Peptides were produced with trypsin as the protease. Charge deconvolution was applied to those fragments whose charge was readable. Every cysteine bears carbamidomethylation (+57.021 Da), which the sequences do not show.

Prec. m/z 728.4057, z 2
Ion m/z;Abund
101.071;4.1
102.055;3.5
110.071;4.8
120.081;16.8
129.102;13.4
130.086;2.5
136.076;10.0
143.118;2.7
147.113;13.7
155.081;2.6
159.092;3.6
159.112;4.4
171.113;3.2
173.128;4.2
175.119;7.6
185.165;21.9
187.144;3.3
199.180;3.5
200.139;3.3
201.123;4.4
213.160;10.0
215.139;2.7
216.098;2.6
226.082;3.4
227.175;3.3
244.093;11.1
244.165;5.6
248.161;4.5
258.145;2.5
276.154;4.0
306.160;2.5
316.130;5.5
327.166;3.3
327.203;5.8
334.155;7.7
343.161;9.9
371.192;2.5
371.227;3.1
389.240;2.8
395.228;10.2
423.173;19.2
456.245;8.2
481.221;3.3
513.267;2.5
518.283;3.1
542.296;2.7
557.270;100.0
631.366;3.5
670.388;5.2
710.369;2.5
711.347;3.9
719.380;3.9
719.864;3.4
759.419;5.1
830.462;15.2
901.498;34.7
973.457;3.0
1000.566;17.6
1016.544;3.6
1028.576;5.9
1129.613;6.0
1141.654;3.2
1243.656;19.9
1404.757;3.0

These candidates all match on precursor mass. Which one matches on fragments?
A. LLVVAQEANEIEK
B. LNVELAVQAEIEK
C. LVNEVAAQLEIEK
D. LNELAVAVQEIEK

The answer is C.

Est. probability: 0.99
Matched peaks:
901.498 y8
185.165 a2
1243.656 y11
1000.566 y9
830.462 y7
147.113 y1
129.102 y1-H2O
213.160 b2
343.161 internal VNE
456.245 b4
1129.613 y10
327.203 b3
759.419 y6
101.071 immonium Q
276.154 y2
102.055 immonium E
631.366 y5
371.227 y3-H2O
518.283 y4
389.240 y3
258.145 y2-H2O
130.086 y1-NH3
371.192 internal QLE